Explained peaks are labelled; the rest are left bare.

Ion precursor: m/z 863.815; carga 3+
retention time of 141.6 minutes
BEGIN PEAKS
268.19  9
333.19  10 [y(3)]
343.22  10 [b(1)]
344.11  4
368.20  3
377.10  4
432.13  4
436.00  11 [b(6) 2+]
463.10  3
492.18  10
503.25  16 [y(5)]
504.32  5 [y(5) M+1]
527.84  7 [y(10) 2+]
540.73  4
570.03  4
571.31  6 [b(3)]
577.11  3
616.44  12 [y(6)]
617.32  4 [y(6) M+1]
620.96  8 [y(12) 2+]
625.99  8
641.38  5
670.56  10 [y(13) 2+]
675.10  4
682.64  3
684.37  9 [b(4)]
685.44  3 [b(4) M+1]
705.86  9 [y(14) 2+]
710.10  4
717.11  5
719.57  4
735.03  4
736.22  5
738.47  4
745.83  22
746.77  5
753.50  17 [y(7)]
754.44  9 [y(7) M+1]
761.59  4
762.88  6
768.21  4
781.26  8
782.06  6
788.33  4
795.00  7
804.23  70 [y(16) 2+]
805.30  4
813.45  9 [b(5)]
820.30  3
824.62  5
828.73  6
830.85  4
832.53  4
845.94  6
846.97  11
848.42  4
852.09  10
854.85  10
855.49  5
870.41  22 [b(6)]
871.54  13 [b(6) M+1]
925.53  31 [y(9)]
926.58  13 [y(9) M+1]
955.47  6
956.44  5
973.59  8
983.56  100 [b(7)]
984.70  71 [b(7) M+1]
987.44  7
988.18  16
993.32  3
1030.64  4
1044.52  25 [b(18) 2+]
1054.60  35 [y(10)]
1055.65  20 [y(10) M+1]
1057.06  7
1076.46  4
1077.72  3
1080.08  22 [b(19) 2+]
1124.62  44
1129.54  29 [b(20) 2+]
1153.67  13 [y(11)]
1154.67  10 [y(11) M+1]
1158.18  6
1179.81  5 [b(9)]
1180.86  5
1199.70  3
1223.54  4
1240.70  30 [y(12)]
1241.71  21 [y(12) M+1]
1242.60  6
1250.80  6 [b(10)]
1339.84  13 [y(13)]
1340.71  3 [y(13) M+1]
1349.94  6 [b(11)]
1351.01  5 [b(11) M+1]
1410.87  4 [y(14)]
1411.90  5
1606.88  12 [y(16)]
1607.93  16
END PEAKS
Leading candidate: [+229.1629]-LPMIEGIPVAVSVEGDHIAVGTR
Chance of being right: 99%
Molecular formula: C112[13C]4H194N29[15N]O34S; Calculated mass: 2588.4199 Da; Intensity explained: 66%; Source protein: 77 kDa echinoderm microtubule-associated protein (PAPYR_3191, A0ABQ8UN01); Organism: Paratrimastix pyriformis; Observed mass: 2588.423 Da; Stretches of unproven order: P2-M3, P8-V9, G15-D16, G21-R23

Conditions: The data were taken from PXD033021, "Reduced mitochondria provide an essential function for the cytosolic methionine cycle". Taxon: Paratrimastix pyriformis. Conditions of this sample: material: cells; tmt channels: differential centrifugation subcellular fractions (LOPIT). Proteolysis was carried out with trypsin. The spectra come from Orbitrap Fusion, and fragmentation was by CID. Low-resolution MS/MS; allow 0.5 m/z on fragment masses.